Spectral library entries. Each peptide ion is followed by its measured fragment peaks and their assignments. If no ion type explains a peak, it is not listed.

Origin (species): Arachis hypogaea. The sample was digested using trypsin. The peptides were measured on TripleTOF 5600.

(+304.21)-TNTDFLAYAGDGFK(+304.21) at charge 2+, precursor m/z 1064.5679
(406.267, 23) b1+
(451.317, 34) y1+
(621.346, 20) b3+
(655.406, 100) y3+
(719.352, 17) b4-NH3+
(736.381, 23) b4+
(770.424, 15) y4+
(883.438, 26) b5+
(898.492, 29) y6+
(996.524, 18) b6+
(1055.548, 18) precursor-H2O++
(1061.569, 25) y7+
(1067.569, 14) b7+
(1132.599, 12) y8+
(1230.636, 19) b8+
(1301.685, 33) b9+
(1392.733, 14) y10+
(1473.740, 47) b11+
Confidence: confident, 99%

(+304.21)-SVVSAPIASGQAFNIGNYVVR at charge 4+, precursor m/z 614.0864
(136.077, 18) imm Y
(169.098, 8) int. AP
(175.119, 20) y1+
(183.150, 33) int. PI-CO
(211.146, 16) int. PI
(262.119, 10) int. FN
(273.120, 10) int. SGQ
(274.190, 10) y2+
(335.133, 13) int. GNY
(373.254, 11) y3+
(392.241, 37) b1+
(463.321, 8) a2+
(473.299, 17) b2-H2O+
(491.309, 70) b2+
(536.324, 8) y4+
(590.377, 31) b3+
(659.399, 47) b4-H2O+
(677.411, 23) b4+
(690.359, 7) y6-NH3+
(707.380, 100) y6+
(730.445, 12) b5-H2O+
(748.448, 62) b5+
(820.471, 26) y7+
(845.495, 8) b6+
(934.516, 25) y8+
(958.579, 9) b7+
(1029.627, 7) b8+
(1081.587, 17) y9+
(1152.626, 11) y10+
(1495.782, 9) y14+
(1705.916, 7) y16+
Confidence: confident, 99%

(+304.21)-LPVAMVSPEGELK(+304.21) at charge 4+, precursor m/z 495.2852
(104.054, 4) imm M
(268.167, 11) int. PVA
(284.126, 15) int. PEG
(305.210, 28) whole tag
(390.308, 7) a1+
(418.297, 100) b1+
(451.315, 55) y1+
(564.401, 15) y2+
(614.427, 10) b3+
(685.448, 21) b4+
(750.466, 4) y4+
(788.496, 3) a5+
(816.499, 6) b5+
(879.504, 4) y5+
(915.576, 4) b6+
(976.563, 4) y6+
Confidence: confident, 99%

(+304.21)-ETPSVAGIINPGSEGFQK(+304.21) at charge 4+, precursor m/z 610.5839
(143.116, 8) int. VA-CO
(171.113, 8) int. VA
(224.104, 13) int. PGS-H2O
(242.113, 10) int. PGS
(305.209, 19) whole tag
(428.176, 9) int. PGSEG
(434.255, 72) b1+
(451.317, 100) y1+
(491.271, 15) y6-H2O++
(507.303, 8) a2+
(517.291, 37) b2-H2O+
(535.301, 77) b2+
(562.353, 22) y2-NH3+
(579.369, 24) y2+
(606.344, 8) precursor-NH3++++
(691.387, 13) a4+
(701.367, 46) b4-H2O+
(719.385, 56) b4+
(783.466, 27) y4+
(790.456, 12) a5+
(800.443, 8) b5-H2O+
(818.461, 21) b5+
(889.485, 12) b6+
(946.517, 54) b7+
(1059.609, 12) b8+
(1153.608, 24) y8+
Confidence: confident, 99%